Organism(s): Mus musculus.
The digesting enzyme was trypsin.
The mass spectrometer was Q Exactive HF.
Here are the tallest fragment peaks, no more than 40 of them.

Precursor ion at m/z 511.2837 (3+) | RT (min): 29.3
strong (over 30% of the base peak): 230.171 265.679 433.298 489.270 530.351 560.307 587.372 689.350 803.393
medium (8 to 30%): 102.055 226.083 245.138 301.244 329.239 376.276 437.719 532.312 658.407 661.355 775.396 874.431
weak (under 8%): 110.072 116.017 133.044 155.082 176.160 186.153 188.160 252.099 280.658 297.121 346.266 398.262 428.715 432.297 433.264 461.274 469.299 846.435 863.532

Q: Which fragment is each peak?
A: y2 433.298, b4 689.350, cleaved tag 230.171, b5 803.393, b2 489.270, b3 560.307, y4 587.372, y3 530.351, y3++ 265.679, b1 329.239, y1 376.276, Imm-E 102.055, a4 661.355, a1 301.244, b6 874.431, a3 532.312, a5 775.396, y5 658.407, internal GP 155.082, a2 461.274, a6 846.435, Imm-C(cam) 133.044

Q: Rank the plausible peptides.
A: [TMT6plex]-VC[Carbamidomethyl]AENAAGPGK[TMT6plex] - 0.99